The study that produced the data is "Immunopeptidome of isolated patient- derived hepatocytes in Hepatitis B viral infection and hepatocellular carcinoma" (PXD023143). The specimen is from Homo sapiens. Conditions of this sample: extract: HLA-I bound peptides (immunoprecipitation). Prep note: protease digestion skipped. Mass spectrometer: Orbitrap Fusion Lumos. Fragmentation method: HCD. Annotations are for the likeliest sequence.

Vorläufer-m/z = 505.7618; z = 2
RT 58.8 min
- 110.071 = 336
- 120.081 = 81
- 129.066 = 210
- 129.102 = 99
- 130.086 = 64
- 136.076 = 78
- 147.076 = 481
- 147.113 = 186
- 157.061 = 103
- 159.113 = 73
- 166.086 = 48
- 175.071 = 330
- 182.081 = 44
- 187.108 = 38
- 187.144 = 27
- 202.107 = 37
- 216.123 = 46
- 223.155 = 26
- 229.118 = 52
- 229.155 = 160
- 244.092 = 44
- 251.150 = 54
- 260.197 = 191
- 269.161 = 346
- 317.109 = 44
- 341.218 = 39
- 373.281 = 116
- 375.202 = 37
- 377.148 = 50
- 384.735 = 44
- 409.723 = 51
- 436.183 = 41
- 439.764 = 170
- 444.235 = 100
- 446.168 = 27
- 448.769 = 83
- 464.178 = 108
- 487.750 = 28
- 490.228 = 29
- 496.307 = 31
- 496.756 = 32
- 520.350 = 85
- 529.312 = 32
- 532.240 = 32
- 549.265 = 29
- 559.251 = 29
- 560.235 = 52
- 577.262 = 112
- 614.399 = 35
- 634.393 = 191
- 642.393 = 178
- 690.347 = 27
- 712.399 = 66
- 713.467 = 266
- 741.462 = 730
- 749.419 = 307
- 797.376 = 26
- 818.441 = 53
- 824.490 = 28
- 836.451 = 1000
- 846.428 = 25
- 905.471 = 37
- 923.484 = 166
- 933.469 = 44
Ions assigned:
147.113	y1 +K
260.197	y2 +L
373.281	y3 +L
520.350	y4 +F
634.393	y5 +N
749.419	y6 +D
836.451	y7 +S
923.484	y8 +S
175.071	b2 +SS
129.102	y1-H2O
130.086	y1-NH3
818.441	y7-H2O
409.723	y7-H2O²⁺
905.471	y8-H2O
157.061	b2-H2O
244.092	b3-H2O
147.076	a2
496.756	p-H2O²⁺
317.109	SDN internal
375.202	NFL internal
377.148	DNF internal
464.178	SDNF internal
490.228	DNFL internal
120.081	imm. F
Shortlist:
#1 SSSDNFLLK | 99%
Modifications: none; Calculated mass: 1009.5080 Da; Mass error: +1.0 ppm; Share of listed intensity explained: 50%; Bond coverage: 8 of 8; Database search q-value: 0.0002; Measured neutral mass: 1009.509 Da